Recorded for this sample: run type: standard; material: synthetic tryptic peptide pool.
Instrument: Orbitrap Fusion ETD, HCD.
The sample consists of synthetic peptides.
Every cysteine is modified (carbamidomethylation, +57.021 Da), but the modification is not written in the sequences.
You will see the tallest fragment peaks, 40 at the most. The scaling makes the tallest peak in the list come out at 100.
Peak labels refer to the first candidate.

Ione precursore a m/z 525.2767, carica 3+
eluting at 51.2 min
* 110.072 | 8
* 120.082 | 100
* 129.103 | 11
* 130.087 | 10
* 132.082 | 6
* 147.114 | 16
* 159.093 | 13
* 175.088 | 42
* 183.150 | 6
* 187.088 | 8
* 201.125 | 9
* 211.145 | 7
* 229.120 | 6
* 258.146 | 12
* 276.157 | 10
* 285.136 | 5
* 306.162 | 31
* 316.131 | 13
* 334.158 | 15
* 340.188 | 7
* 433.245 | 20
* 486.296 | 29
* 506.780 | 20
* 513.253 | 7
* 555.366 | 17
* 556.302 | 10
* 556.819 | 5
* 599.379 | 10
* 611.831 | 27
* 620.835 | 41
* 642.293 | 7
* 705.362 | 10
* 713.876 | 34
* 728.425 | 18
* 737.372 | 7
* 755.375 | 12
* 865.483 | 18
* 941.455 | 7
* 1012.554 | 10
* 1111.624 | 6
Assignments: 147.11: y1 | 276.16: y2 | 486.30: y4 | 599.38: y5 | 728.43: y6 | 865.48: y7 | 433.25: y7(2+) | 1012.55: y8 | 506.78: y8(2+) | 1111.62: y9 | 620.84: y10(2+) | 713.88: y11(2+) | 334.16: b2 | 129.10: y1-H2O | 130.09: y1-NH3 | 258.15: y2-H2O | 611.83: y10-H2O(2+) | 306.16: a2 | 183.15: int LP-CO | 201.13: int EV-CO | 211.15: int LP | 229.12: int EV | 285.14: int FH | 316.13: int WE | 340.19: int ELP | 513.25: int EVFH | 110.07: H immonium | 120.08: F immonium | 159.09: W immonium
Leading candidate: FWEVFHELPLEK (0.99)
Formula: C78H108N16O19; Mass error: +6.7 ppm; Explained intensity: 80%; Bond coverage: 10 of 11; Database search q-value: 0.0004; Measured neutral mass: 1572.808 Da; Cleavage: one end was not made by the enzyme